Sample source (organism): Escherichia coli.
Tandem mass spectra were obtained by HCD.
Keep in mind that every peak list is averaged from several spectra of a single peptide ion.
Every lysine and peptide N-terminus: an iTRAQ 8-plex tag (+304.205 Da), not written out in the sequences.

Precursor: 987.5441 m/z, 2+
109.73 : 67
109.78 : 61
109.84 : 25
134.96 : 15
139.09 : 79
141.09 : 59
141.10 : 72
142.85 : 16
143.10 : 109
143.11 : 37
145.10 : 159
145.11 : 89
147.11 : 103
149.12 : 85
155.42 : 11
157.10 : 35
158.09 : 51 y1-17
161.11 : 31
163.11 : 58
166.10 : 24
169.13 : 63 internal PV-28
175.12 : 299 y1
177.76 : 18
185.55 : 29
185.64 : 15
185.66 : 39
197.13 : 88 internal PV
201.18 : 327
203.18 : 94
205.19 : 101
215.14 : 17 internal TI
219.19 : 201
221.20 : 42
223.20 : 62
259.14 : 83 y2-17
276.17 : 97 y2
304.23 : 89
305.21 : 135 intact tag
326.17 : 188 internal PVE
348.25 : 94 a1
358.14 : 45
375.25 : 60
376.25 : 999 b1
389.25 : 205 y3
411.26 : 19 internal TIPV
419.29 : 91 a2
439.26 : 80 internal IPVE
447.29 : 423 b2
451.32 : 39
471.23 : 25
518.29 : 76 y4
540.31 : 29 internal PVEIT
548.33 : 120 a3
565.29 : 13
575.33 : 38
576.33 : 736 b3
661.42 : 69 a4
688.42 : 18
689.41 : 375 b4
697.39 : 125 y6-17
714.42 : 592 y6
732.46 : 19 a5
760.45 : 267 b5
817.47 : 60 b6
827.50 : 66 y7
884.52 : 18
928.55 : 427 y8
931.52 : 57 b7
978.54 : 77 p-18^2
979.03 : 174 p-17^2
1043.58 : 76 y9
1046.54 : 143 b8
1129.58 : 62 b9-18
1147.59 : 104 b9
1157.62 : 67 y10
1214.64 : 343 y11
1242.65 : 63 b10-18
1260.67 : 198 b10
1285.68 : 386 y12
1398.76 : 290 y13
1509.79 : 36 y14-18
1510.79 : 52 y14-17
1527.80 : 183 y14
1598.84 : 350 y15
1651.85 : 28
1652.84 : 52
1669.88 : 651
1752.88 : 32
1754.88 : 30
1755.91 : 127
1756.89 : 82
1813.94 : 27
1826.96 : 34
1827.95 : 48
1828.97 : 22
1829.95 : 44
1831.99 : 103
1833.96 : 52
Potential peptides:
  AAELAGNDTIPVEITR (confidence 0.99)
PTMs: only the fixed ones | Molecular formula: C78[13C]7H144N23[15N]O29 | Theoretical neutral mass: 1973.0736 Da | Share of listed intensity explained: 70% | Cleavages seen: 14 of 15 | Protein match: Protein HemY (hemY, P0ACB7) | Location: 144-159 | Protein's organism: Escherichia coli